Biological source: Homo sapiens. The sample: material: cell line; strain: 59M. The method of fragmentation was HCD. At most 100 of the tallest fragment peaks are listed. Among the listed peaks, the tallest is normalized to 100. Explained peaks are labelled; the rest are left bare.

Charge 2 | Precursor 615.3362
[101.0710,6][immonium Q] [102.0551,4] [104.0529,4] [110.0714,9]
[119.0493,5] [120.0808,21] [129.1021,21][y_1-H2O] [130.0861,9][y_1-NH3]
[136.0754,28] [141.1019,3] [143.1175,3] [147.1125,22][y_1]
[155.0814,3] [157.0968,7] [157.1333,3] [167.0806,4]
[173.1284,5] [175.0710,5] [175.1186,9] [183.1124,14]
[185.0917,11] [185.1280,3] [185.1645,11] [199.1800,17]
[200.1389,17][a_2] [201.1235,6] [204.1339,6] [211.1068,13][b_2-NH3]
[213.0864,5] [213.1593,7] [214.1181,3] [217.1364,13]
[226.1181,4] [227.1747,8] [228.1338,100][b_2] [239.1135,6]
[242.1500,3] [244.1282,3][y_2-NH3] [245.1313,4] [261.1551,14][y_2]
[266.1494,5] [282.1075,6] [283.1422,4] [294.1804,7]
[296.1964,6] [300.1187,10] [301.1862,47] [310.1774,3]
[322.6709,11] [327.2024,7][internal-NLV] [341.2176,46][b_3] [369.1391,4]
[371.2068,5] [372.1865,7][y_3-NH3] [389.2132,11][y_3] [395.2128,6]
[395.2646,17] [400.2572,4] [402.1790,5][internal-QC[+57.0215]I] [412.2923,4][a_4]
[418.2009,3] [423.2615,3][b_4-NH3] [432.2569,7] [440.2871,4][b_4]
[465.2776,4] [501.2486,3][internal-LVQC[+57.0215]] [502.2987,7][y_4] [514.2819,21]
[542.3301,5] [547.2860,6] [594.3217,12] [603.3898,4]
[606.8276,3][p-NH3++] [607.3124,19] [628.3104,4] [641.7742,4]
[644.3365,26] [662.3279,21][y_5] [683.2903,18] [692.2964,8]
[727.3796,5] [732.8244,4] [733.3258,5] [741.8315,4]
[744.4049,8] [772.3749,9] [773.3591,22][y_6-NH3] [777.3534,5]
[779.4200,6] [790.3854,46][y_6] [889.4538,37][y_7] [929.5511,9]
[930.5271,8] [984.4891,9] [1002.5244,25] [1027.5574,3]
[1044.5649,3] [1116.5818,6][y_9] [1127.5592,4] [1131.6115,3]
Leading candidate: LNLVQC[+57.0215]IQNK
Probability correct: 0.99
Next best: none in contention
Modified residues: carbamidomethylation on C6 | Chemical formula: C52H92N16O16S | Error: -1.6 ppm | Share of listed intensity explained: 41% | Cleavages seen: 9 of 9 | Protein match: Annexin A2 (ANXA2, P07355) | Position in protein: 257-266 | Protein's organism: Homo sapiens | Order not fixed by the main ion series: none